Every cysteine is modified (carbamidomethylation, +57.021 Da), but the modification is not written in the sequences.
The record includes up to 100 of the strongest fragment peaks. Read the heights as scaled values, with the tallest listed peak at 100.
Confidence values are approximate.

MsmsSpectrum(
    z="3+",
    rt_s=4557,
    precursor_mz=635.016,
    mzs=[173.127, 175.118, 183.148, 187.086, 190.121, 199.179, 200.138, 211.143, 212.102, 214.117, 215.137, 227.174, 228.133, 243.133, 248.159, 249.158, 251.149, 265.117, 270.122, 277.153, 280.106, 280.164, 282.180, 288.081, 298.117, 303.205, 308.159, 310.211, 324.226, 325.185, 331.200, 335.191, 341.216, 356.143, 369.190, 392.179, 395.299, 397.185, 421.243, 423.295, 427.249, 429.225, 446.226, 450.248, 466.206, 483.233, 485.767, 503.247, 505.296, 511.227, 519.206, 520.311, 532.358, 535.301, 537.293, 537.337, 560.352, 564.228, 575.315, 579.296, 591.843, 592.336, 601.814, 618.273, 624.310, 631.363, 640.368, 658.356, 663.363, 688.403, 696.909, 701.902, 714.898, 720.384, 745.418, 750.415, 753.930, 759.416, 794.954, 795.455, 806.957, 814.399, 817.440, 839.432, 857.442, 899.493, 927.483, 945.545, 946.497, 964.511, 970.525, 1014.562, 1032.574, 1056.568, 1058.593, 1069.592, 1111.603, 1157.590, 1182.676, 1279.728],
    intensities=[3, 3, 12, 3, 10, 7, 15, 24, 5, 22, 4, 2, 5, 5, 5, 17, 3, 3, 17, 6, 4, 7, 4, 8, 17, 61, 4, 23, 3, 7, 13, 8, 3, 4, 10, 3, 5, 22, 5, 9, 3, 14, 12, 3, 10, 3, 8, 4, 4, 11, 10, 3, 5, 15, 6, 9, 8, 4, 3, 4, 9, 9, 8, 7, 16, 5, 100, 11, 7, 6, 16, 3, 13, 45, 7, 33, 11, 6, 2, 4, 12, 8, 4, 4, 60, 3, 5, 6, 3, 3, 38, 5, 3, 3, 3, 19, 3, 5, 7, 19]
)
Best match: (pyro)-QWVNLPLVLHGASGLSTK (0.99)
Modifications: cyclisation to pyroglutamate on the N-terminus | Molecular formula: C88H139N23O24 | Monoisotopic mass: 1902.0363 Da | Matched intensity: 61% | Backbone bonds with an ion: 13 of 17 | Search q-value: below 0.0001 | Neutral mass: 1902.026 Da | Order not shown by the fragments: Q1-W2, A12-S13, G14-L15, T17-K18
Explained peaks: 183.15 -> int LP-CO | 200.14 -> int NL-CO | 211.14 -> int LP | 214.12 -> int VN | 228.13 -> int NL | 248.16 -> y2 | 251.15 -> int LH | 270.12 -> a2 | 280.11 -> b2-H2O | 298.12 -> b2 | 310.21 -> int PLV | 324.23 -> int LPL | 325.19 -> int NLP | 335.19 -> y3 | 369.19 -> a3 | 397.19 -> b3 | 423.30 -> int LPLV | 429.23 -> y9^2 | 483.23 -> a4 | 485.77 -> y10^2 | 505.30 -> y5 | 511.23 -> b4 | 535.30 -> y11^2 | 560.35 -> int PLVLH | 591.84 -> y12^2 | 624.31 -> b5 | 631.36 -> y13-H2O^2 | 640.37 -> y13^2 | 663.36 -> y7 | 688.40 -> y14-NH3^2 | 696.91 -> y14^2 | 720.38 -> y8 | 745.42 -> y15-NH3^2 | 753.93 -> y15^2 | 794.95 -> y16-NH3^2 | 795.46 -> y16-NH3^2 iso1 | 839.43 -> y9-H2O | 857.44 -> y9 | 970.53 -> y10 | 1069.59 -> y11 | 1182.68 -> y12 | 1279.73 -> y13

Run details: Digestion of the proteins employed trypsin. For these measurements the instrument was Orbitrap Fusion Lumos and fragmentation was done by HCD.